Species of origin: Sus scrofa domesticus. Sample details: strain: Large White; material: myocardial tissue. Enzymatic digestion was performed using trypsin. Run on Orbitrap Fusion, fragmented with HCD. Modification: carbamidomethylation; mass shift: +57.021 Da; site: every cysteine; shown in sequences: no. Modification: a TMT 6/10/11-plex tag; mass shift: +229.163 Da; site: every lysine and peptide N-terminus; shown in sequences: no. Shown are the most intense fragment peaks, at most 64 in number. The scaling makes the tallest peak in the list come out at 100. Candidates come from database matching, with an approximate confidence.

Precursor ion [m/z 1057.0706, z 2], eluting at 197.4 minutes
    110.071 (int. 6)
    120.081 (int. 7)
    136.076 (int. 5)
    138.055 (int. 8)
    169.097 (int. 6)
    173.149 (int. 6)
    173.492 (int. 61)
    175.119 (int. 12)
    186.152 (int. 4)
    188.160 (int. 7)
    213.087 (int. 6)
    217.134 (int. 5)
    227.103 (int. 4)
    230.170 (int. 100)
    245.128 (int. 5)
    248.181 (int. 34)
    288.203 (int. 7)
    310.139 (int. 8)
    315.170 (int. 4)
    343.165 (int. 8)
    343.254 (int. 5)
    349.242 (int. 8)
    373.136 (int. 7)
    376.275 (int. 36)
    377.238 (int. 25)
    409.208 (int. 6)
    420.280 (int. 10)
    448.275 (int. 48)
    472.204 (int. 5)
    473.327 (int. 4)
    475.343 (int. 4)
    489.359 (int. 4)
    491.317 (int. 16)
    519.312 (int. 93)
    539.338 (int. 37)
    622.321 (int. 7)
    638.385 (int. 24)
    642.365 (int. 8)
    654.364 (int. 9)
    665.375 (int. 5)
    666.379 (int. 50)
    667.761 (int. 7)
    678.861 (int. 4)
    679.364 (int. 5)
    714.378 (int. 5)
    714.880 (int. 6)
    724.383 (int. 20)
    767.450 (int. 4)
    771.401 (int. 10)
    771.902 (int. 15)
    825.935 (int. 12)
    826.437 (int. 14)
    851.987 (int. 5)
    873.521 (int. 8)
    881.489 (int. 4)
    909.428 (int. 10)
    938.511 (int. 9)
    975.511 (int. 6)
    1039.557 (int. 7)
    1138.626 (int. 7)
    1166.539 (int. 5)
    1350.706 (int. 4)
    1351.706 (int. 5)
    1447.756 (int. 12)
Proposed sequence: FAAFPPDVTGNLDYK, probability 0.99
Modifications: only the fixed ones
Molecular formula: C94[13C]8H151N19[15N]2O27
Calculated monoisotopic mass: 2112.1297 Da
Cleavages seen: 13 of 14
Neutral mass: 2112.127 Da
Cleavage: one end was not made by the enzyme
Residues whose order the peaks leave open: P6-D7
Peak assignments: [(120.081, "Imm-F"), (136.076, "Imm-Y"), (213.087, "PD internal"), (217.134, "FP-CO internal"), (230.170, "tag ion"), (245.128, "FP internal"), (310.139, "PPD internal"), (349.242, "a1"), (376.275, "y1"), (377.238, "b1"), (409.208, "PPDV internal"), (420.280, "a2"), (448.275, "b2"), (491.317, "a3"), (519.312, "b3"), (539.338, "y2"), (638.385, "a4"), (654.364, "y3"), (666.379, "b4"), (724.383, "y11++"), (767.450, "y4"), (881.489, "y5"), (938.511, "y6"), (975.511, "b7"), (1039.557, "y7"), (1138.626, "y8"), (1350.706, "y10"), (1351.706, "y10 iso1"), (1447.756, "y11")]